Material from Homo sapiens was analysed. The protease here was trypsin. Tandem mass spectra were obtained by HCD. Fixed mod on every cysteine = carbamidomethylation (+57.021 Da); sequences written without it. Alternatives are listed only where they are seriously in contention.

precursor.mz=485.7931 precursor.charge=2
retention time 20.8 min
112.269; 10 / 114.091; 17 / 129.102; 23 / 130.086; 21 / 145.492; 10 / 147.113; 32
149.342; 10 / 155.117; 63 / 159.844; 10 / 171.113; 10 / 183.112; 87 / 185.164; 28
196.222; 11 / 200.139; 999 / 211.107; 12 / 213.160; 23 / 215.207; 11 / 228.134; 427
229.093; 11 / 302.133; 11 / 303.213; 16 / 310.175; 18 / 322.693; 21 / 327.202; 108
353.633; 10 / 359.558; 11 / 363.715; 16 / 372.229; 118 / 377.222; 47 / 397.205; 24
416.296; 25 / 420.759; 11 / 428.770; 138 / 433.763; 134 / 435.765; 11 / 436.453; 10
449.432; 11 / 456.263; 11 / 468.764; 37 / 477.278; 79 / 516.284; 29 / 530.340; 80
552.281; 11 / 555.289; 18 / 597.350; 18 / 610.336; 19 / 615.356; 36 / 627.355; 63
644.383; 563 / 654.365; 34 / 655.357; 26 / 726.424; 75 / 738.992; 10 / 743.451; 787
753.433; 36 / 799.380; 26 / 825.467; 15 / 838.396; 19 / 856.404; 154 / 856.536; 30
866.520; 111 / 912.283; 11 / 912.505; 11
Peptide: NLVNNLRK
How sure: 0.99
Modified residues: none
Source protein: Myeloid cell nuclear differentiation antigen (MNDA, P41218)
Observed mass: 969.572 Da
Fragment assignments:
112.269; 10 ? / 114.091; 17 ? / 129.102; 23 y1-H2O / 130.086; 21 y1-NH3 / 145.492; 10 ? / 147.113; 32 y1
149.342; 10 ? / 155.117; 63 ? / 159.844; 10 ? / 171.113; 10 ? / 183.112; 87 ? / 185.164; 28 internal LV-CO
196.222; 11 ? / 200.139; 999 a2 / 211.107; 12 b2-NH3 / 213.160; 23 internal LV / 215.207; 11 ? / 228.134; 427 b2
229.093; 11 internal NN / 302.133; 11 ? / 303.213; 16 y2 / 310.175; 18 b3-NH3 / 322.693; 21 y5++ / 327.202; 108 b3
353.633; 10 ? / 359.558; 11 ? / 363.715; 16 y6-NH3++ / 372.229; 118 y6++ / 377.222; 47 ? / 397.205; 24 ?
416.296; 25 y3 / 420.759; 11 ? / 428.770; 138 y7++ / 433.763; 134 ? / 435.765; 11 ? / 436.453; 10 ?
449.432; 11 ? / 456.263; 11 ? / 468.764; 37 ? / 477.278; 79 prec-NH3++ / 516.284; 29 ? / 530.340; 80 y4
552.281; 11 ? / 555.289; 18 b5 / 597.350; 18 ? / 610.336; 19 ? / 615.356; 36 ? / 627.355; 63 y5-NH3
644.383; 563 y5 / 654.365; 34 ? / 655.357; 26 ? / 726.424; 75 y6-NH3 / 738.992; 10 ? / 743.451; 787 y6
753.433; 36 ? / 799.380; 26 ? / 825.467; 15 ? / 838.396; 19 ? / 856.404; 154 ? / 856.536; 30 y7
866.520; 111 ? / 912.283; 11 ? / 912.505; 11 ?